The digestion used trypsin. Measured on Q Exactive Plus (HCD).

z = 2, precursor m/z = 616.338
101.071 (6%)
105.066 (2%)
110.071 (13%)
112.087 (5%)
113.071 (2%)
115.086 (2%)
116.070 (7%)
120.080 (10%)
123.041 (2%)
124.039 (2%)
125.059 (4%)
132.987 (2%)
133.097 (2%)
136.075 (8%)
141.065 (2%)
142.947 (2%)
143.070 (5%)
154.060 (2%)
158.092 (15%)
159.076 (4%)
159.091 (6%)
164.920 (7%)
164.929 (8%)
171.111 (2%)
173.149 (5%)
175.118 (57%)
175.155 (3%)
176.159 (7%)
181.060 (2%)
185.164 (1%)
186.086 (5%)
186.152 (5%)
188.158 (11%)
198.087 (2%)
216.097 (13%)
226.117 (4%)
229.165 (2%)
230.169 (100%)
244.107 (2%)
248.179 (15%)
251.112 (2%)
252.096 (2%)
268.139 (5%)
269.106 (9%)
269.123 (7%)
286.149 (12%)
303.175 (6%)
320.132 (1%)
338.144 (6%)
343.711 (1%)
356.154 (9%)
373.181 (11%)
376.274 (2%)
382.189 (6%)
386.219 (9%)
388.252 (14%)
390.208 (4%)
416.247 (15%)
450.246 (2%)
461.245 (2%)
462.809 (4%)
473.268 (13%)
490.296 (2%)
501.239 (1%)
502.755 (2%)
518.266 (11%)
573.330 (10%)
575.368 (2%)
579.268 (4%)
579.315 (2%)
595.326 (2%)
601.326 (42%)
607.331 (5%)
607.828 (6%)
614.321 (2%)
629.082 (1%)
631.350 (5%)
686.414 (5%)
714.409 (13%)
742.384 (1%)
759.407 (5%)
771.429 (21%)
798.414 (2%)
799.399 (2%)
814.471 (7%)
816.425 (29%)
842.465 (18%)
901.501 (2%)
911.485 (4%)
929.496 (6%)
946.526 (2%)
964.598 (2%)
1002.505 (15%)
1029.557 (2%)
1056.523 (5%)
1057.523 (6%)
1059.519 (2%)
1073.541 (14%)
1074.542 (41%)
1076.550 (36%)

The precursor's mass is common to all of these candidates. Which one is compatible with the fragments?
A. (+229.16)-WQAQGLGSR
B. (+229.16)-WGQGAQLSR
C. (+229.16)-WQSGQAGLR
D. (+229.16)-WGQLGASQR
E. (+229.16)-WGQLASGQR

Answer: D
Matched ions (b and y): 3 for A, 7 for B, 4 for C, 15 for D and 11 for E.

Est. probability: 99%
Assignments: 101.071 -> Imm-Q, 112.087 -> Imm-R-NH3, 141.065 -> int AS-H2O, 158.092 -> y1-NH3, 159.076 -> int AS, 159.091 -> Imm-W, 171.111 -> int LG, 175.118 -> y1, 186.086 -> int GQ, 198.087 -> int SQ-H2O, 216.097 -> int SQ, 230.169 -> cleaved tag, 286.149 -> y2-NH3, 303.175 -> y2, 373.181 -> y3-NH3, 388.252 -> a1, 390.208 -> y3, 416.247 -> b1, 461.245 -> y4, 473.268 -> b2, 501.239 -> y5-NH3, 518.266 -> y5, 573.330 -> a3, 601.326 -> b3, 607.331 -> parent-H2O++, 607.828 -> parent-NH3++, 614.321 -> y6-NH3, 631.350 -> y6, 686.414 -> a4, 714.409 -> b4, 742.384 -> y7-NH3, 759.407 -> y7, 771.429 -> b5, 798.414 -> y8-H2O, 799.399 -> y8-NH3, 814.471 -> a6, 816.425 -> y8, 842.465 -> b6, 901.501 -> a7, 911.485 -> b7-H2O, 929.496 -> b7